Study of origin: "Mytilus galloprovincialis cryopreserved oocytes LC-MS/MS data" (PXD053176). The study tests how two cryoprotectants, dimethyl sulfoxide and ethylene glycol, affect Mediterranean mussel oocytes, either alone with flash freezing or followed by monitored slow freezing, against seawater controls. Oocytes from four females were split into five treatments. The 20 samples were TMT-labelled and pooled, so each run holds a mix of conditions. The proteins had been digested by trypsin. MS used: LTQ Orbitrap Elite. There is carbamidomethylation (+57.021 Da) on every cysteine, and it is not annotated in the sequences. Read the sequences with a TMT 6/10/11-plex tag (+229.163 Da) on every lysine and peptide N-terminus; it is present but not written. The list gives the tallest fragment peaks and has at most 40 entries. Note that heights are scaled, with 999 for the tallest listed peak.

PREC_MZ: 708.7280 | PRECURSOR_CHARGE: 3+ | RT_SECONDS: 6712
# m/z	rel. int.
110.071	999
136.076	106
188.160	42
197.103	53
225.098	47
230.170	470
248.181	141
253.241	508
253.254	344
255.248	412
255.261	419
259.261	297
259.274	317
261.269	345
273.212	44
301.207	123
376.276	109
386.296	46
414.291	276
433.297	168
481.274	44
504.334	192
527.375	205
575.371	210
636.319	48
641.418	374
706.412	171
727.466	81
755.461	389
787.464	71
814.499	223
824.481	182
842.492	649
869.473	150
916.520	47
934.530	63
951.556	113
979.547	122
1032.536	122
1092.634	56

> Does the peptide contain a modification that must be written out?
Nope.

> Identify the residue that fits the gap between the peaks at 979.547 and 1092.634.
Observed difference: 113.087. Matching residue: leucine or isoleucine (L/I). Residue mass: 113.084.

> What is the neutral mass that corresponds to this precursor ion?
In daltons, 2123.162, from (m/z − 1.00728) × 3.

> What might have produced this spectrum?
ALLNNSHLYYMAAGK - near certain

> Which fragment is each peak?
376.276 y1 | 433.297 y2 | 504.334 y3 | 575.371 y4 | 706.412 y5 | 869.473 y6 | 1032.536 y7 | 301.207 b1 | 414.291 b2 | 527.375 b3 | 641.418 b4 | 755.461 b5 | 842.492 b6 | 979.547 b7 | 1092.634 b8 | 824.481 b6-18 | 481.274 b7-18^2+ | 273.212 a1 | 386.296 a2 | 727.466 a5 | 814.499 a6 | 951.556 a7 | 197.103 int(SH-28) | 225.098 int(SH) | 110.071 immonium H | 136.076 immonium Y | 230.170 intact tag

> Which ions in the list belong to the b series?
b1, b2, b3, b4, b5, b6, b7 and b8.

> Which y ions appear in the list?
y1, y2, y3, y4, y5, y6 and y7.

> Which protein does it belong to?
Dihydrolipoyl dehydrogenase (MGAL_10B044191, A0A8B6DQH5), residues 86 to 100.

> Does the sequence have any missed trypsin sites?
No.